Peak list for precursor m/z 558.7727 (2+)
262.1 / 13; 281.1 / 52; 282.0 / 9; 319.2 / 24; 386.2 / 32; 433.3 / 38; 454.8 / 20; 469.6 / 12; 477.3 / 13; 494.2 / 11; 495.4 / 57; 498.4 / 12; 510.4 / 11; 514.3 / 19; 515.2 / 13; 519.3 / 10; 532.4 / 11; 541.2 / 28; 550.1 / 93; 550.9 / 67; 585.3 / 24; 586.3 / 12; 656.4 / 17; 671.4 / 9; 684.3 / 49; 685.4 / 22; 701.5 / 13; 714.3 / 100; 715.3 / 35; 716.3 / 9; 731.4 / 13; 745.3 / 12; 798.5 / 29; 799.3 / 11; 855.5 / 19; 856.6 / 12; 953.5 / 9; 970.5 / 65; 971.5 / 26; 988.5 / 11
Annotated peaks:
262.1,y2
319.2,y3
386.2,b3
433.3,y4
514.3,b4
532.4,y5
550.1,p-H2O++
585.3,b5
586.3,b5 M+1
656.4,a6
684.3,b6
685.4,b6 M+1
731.4,y7
798.5,b7
799.3,b7 M+1
855.5,b8
856.6,b8 M+1
953.5,b9-NH3
970.5,b9
971.5,b9 M+1
Peptide: RNDQAVNGDK
Est. probability: 0.99
Mods: none
Chemical formula: C43H73N17O18
Calculated monoisotopic mass: 1115.5319 Da
Intensity explained: 52%
Backbone bonds with an ion: 7 of 9
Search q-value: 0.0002
Stretches of unproven order: R1-D3

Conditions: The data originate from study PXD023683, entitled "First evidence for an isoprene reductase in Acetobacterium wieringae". The digestion used trypsin. Instrument: Orbitrap Fusion Lumos, HCD. Fragment masses are of low resolution, good to about 0.5 m/z.